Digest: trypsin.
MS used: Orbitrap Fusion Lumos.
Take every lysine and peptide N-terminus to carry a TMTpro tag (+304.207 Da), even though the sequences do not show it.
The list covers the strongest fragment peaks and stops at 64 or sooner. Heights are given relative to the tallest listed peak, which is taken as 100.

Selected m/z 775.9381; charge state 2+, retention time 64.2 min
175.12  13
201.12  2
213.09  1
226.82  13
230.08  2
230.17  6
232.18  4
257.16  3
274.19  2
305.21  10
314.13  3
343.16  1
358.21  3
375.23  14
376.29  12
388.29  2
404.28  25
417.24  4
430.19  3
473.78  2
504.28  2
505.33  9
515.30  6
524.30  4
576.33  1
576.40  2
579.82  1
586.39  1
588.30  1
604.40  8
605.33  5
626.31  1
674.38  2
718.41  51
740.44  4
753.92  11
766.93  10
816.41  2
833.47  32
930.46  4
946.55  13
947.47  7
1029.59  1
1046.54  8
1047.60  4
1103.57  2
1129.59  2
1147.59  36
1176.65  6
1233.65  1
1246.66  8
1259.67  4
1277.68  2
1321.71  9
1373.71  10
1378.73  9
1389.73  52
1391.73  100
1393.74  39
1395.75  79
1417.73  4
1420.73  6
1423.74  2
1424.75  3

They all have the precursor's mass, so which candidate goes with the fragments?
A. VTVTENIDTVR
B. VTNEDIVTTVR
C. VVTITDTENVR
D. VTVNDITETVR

Answer: D, VTVNDITETVR. Match counts for b and y ions: 11 for A, 9 for B, 7 for C and 17 for D.

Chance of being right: 99%
Peaks accounted for:
mz,ion
175.12,y1
201.12,internal TV
230.08,internal ND
257.16,y2-NH3
274.19,y2
305.21,tag ion
343.16,internal NDI
358.21,y3-NH3
375.23,y3
376.29,a1
404.28,b1
430.19,internal TVND
504.28,y4
505.33,b2
576.40,a3
586.39,b3-H2O
588.30,y5-NH3
604.40,b3
605.33,y5
718.41,y6
766.93,precursor-H2O++
816.41,y7-NH3
833.47,b5
930.46,y8-NH3
946.55,b6
947.47,y8
1029.59,b7-H2O
1046.54,y9
1047.60,b7
1129.59,y10-H2O
1147.59,y10
1176.65,b8
1259.67,b9-H2O
1277.68,b9